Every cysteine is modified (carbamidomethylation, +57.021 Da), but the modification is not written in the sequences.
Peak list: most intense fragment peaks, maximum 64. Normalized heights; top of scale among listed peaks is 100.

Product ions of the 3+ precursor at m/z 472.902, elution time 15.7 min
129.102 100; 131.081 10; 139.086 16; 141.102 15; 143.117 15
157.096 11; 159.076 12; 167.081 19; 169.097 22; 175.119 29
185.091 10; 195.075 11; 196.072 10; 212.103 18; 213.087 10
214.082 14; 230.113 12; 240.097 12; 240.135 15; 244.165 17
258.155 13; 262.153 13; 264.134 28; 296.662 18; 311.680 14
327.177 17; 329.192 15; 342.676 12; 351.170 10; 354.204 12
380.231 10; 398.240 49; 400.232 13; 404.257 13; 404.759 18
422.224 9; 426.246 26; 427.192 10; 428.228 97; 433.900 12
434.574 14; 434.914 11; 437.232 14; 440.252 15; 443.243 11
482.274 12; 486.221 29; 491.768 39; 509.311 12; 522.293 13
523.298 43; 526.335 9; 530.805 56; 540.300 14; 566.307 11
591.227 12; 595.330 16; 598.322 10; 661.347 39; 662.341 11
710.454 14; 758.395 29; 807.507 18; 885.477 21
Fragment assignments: 175.12 [y1], 262.15 [y2], 885.48 [y8], 443.24 [y8++], 491.77 [y9++], 540.30 [y10++], 240.14 [b3-H3PO4], 143.12 [a2]
Rank 1: AVS[Phospho]PPPTAEKPSR
Posterior probability: 0.90
Calculated monoisotopic mass: 1415.6810 Da; Explained intensity: 12%; Cleavages seen: 5 of 12; Source protein: DNA polymerase lambda (Poll, Q9QXE2)

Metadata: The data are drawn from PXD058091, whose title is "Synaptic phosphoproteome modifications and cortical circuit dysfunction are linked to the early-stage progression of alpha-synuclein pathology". The sample is from Mus musculus. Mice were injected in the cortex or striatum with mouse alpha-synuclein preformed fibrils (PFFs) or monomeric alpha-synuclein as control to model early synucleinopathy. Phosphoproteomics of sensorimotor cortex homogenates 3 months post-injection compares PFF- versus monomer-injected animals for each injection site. The sample: strain: C57; material: sensorimotor cortex homogenate; treatment: alpha-synuclein preformed fibrils; time: 3 months post-injection; extract: phosphopeptide enrichment (PolyMAC). Digestion protease: trypsin. Instrument: Orbitrap Fusion Lumos; fragmentation: HCD.